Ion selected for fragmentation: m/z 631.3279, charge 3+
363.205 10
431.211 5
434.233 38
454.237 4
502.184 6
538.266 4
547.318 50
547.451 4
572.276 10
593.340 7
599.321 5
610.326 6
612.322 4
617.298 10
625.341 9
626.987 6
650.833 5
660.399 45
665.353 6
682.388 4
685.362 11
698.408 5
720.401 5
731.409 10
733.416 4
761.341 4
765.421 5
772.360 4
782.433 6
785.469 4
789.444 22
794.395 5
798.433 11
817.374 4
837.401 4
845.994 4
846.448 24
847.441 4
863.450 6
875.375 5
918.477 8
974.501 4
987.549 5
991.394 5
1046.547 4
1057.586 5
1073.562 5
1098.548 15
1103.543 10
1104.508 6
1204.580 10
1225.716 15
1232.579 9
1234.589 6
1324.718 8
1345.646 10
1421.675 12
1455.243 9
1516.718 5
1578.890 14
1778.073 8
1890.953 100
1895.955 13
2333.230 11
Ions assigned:
y3 +STR	363.21
y4 +A	434.23
y5 +L	547.32
y6 +L	660.40
y7 +E	789.44
y8 +E	918.48
y9 +Q	1046.55
y12 +M[Oxidation]LD	1421.68
b6	731.41
b7 +D	846.45
b8 +Q	974.50
b9 +E	1103.54
b10 +E	1232.58
b11 +L	1345.65
y10-H2O++	572.28
b7-CH4SO	782.43
a10	1204.58
Best match: LKTQM[Oxidation]LDQEELLASTR
Posterior probability: 0.99
Could also be: none found
PTMs: oxidation on M5
Cleavages seen: 9 of 15
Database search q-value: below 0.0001
Protein: Kinesin-1 heavy chain (KIF5B, P33176)
Location: 449-464
Organism: Homo sapiens
Measured neutral mass: 1890.962 Da
Residues whose order the peaks leave open: L1-Q4, M5-L6, S14-R16

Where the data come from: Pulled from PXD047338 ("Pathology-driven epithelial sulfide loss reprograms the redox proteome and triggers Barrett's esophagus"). Species: Homo sapiens. Experimental condition: material: esophageal biopsy. The digestion used trypsin. The instrument in this experiment was timsTOF Pro 2.